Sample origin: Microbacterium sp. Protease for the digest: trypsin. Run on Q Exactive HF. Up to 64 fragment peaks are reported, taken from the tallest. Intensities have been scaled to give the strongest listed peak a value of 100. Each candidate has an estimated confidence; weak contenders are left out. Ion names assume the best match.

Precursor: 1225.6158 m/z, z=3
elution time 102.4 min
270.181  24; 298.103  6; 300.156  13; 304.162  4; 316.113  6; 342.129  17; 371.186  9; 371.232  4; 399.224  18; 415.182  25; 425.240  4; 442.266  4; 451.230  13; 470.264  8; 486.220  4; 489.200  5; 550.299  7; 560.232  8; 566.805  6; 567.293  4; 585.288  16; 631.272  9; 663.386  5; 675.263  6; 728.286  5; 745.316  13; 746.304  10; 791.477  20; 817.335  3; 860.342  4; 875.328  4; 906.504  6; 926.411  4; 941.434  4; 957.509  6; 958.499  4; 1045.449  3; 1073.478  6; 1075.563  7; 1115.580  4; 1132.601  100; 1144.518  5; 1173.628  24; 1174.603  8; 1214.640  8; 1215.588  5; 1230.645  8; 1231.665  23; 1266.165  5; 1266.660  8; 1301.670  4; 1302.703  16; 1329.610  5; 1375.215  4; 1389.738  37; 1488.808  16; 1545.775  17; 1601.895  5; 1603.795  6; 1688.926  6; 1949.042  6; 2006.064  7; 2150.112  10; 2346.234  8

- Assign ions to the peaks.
  304.162,y(2)
451.230,y(3)
550.299,y(4)
663.386,y(5)
791.477,y(6)
906.504,y(7)
1132.601,y(9)
566.805,y(9)++
1231.665,y(10)
1302.703,y(11)
1389.738,y(12)
1488.808,y(13)
1601.895,y(14)
1688.926,y(15)
1949.042,y(17)
2006.064,y(18)
2150.112,y(20)
1075.563,y(20)++
2346.234,y(22)
1173.628,y(22)++
1230.645,y(23)++
1266.165,y(24)++
1301.670,y(25)++
1375.215,y(26)++
1545.775,y(29)++
270.181,b(3)
399.224,b(4)
470.264,b(5)
585.288,b(6)
926.411,b(9)
1073.478,b(10)
1144.518,b(11)
1115.580,y(9)-NH3
1214.640,y(10)-NH3
1603.795,b(32)-H2O++
371.232,a(4)
442.266,a(5)
298.103,internal-EAD-H2O
300.156,internal-VEA
316.113,internal-EAD
342.129,internal-DPE
415.182,internal-VEAD
489.200,internal-PEDF
560.232,internal-PEDFA
631.272,internal-PEDFAA
1266.660,y(24)++ isotope

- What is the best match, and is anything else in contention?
  AVVEADPEDFAANPVGSGPYSLVSAVPEDKLVFER - 0.99